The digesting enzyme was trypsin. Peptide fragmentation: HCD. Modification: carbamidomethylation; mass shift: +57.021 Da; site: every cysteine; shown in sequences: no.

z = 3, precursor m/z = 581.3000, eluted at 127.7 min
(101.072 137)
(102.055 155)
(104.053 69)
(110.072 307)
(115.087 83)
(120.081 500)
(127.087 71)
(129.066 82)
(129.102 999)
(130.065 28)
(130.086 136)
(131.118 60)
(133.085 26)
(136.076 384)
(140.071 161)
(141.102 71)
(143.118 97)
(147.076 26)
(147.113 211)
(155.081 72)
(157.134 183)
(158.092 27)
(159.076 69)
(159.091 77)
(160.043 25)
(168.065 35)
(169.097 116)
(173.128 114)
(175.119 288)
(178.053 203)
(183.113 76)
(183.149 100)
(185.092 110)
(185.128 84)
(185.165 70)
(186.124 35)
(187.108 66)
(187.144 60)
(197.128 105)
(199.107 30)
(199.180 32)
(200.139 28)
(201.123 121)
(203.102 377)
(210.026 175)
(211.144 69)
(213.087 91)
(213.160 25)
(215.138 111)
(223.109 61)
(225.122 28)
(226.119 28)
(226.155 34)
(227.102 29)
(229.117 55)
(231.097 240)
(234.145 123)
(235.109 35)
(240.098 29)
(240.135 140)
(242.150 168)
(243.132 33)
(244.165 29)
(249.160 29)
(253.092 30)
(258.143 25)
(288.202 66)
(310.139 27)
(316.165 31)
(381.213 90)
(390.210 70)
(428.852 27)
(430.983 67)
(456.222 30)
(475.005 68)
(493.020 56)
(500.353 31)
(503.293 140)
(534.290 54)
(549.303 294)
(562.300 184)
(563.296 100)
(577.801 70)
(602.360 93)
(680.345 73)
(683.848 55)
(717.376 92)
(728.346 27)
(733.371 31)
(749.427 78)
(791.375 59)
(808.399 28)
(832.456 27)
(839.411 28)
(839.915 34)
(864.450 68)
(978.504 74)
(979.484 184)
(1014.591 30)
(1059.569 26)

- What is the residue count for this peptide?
  A total of 15 residues.

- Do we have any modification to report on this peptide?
  No.

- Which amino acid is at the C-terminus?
  Lysine, symbol K.

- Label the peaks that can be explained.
  y1 +K: 147.113
y2 +S: 234.145
y3 +F: 381.213
y5 +PA: 549.303
y6 +M: 680.345
y7 +Q: 808.399
y9 +GI: 978.504
b2 +TE: 231.097
y1-H2O: 129.102
y1-NH3: 130.086
y7-NH3: 791.375
b2-H2O: 213.087
a2: 203.102
internal-PAF: 316.165
internal-LEKY: 534.290
imm. Q: 101.072
imm. E: 102.055
imm. M: 104.053
imm. F: 120.081
imm. Y: 136.076

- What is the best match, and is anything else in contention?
  TELEKYGIQMPAFSK (99%)

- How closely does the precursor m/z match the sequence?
  We calculate m/z 581.2992, so the error is +1.4 ppm.

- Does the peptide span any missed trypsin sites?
  1, after K5.